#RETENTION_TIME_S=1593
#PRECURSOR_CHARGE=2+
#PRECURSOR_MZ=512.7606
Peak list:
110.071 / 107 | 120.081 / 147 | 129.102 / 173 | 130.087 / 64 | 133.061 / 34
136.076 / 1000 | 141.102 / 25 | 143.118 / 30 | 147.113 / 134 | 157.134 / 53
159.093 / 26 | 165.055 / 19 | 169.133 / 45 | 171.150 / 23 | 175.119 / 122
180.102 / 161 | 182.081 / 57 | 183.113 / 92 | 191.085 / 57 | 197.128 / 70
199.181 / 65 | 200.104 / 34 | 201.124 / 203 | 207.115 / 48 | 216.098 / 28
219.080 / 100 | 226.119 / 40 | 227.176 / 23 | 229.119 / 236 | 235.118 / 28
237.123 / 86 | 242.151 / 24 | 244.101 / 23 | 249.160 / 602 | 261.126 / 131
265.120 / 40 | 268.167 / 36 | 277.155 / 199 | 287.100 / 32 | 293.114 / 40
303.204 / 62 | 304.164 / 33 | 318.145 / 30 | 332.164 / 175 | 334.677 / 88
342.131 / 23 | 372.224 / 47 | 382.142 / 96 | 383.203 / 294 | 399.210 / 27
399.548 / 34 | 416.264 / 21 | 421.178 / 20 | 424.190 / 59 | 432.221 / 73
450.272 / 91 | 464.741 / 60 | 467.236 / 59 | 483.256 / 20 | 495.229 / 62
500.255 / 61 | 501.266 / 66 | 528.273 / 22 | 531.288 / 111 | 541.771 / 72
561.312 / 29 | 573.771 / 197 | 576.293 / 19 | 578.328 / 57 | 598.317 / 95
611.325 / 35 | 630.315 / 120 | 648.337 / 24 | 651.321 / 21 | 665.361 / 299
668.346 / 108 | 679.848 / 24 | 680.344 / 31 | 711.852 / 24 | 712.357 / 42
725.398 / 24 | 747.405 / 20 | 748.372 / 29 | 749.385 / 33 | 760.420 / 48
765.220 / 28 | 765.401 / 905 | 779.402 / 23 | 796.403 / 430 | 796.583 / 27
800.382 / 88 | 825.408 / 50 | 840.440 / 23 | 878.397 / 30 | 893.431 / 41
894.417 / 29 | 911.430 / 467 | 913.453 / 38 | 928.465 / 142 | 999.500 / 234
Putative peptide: LN(deam)MSQFGVK (99%)
Modified residues: deamidation on N2
Precursor error: +0.7 ppm
Intensity explained: 27%
Bond coverage: 7 of 8
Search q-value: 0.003
Protein: Dehydrogenase/reductase 9 (DHRS9, A0A2U9AVC4)
Residues: 192-200
Taxon: Scophthalmus maximus
Interpreted peaks:
mz,ion
147.113,y1
303.204,y3
450.272,y4
578.328,y5
665.361,y6
796.403,y7
911.430,y8
229.119,b2
129.102,y1-18
130.087,y1-17
648.337,y6-17
201.124,a2
332.164,a3
304.164,FGV internal
432.221,QFGV internal
120.081,imm(F)

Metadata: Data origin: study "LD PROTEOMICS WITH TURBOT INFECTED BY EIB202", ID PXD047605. Sample source (organism): Scophthalmus maximus. Protein cleavage by trypsin. Instrument used: Q Exactive HF. Fragmentation used: HCD.